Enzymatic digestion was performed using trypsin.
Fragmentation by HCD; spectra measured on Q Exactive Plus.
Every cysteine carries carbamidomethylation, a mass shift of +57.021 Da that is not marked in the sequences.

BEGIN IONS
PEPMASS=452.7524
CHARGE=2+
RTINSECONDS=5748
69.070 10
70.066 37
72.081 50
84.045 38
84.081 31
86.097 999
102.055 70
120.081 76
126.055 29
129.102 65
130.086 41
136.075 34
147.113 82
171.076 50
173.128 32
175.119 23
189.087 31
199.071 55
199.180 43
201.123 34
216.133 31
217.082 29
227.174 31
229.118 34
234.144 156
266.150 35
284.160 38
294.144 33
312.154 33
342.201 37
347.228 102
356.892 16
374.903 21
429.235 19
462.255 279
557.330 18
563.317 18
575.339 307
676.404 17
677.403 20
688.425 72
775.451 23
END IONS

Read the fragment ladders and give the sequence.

Since the precursor at m/z 452.7524 has charge 2+, its neutral mass is 903.490 Da.

y series, C-terminal residue first, counted from water plus a proton (19.018):
y1 147.113: +128.095 = K
y2 234.144: +87.031 = S
y3 347.228: +113.084 = L/I
y4 462.255: +115.027 = D
y5 575.339: +113.084 = L/I
y6 688.425: +113.086 = L/I
y7 775.451: +87.026 = S
Remaining mass between the last y ion and MH+: 129.05 = E

The peptide that matches is ESILDLSK, with a calculated mass of 903.491 Da. The steps do not tell L from I, so the letters chosen there are not shown by the ladders.

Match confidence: 0.99
Peak annotations: 84.045 is E-H2O immonium; 84.081 is K-NH3 immonium; 86.097 is L/I immonium; 102.055 is a1; 129.102 is y1-H2O; 130.086 is y1-NH3; 147.113 is y1; 173.128 is SI-CO internal; 189.087 is a2; 199.071 is b2-H2O; 199.180 is IL-CO internal; 201.123 is SI internal; 216.133 is y2-H2O; 217.082 is b2; 227.174 is IL internal; 229.118 is LD internal; 234.144 is y2; 312.154 is b3-H2O; 342.201 is ILD internal; 347.228 is y3; 429.235 is SILD internal; 462.255 is y4; 557.330 is y5-H2O; 575.339 is y5; 688.425 is y6; 775.451 is y7